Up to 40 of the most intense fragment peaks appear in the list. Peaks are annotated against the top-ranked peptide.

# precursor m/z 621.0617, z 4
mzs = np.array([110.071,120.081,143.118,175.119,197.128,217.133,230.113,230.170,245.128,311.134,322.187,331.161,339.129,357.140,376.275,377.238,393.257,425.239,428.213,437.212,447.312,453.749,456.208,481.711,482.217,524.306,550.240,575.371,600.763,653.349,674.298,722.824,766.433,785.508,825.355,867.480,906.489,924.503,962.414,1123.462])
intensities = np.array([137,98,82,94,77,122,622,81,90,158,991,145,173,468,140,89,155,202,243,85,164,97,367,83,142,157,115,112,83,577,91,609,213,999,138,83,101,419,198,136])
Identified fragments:
immonium H	110.071
immonium F	120.081
y(1)	175.119
internal PF-CO	217.133
whole tag	230.170
internal PF	245.128
y(2)	322.187
b(1)	377.238
y(3)	437.212
y(7)++	481.711
y(11)+++	482.217
b(2)	524.306
y(8)++	550.240
y(9)++	600.763
b(3)	653.349
y(10)++	674.298
y(11)++	722.824
b(4)	766.433
y(6)	825.355
b(5)	867.480
b(6)-H2O	906.489
b(6)	924.503
y(7)	962.414
Assignment: [TMT6plex]-FFELTGIPFTHHC[Carbamidomethyl]IDDFR (99%)
Modified residues: a TMT 6/10/11-plex tag on the N-terminus and carbamidomethylation on C13
Elemental formula: C113[13C]4H166N27[15N]O30S
Calculated monoisotopic mass: 2480.2150 Da
Error: +1.1 ppm
Bond coverage: 15 of 17
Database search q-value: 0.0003
Source protein: Dissimilatory-type sulfite reductase subunit beta (dsrB, A0A6P1ZKV4)
Taxon: Oceanidesulfovibrio marinus
Observed mass: 2480.218 Da

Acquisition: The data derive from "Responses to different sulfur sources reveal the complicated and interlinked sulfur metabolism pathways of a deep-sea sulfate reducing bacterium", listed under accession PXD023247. The sample was taken from Oceanidesulfovibrio marinus. The sample: run type: fraction series; strain: CS1; material: cells. The proteins were cleaved with trypsin. Spectra were recorded on Q Exactive Plus using HCD fragmentation.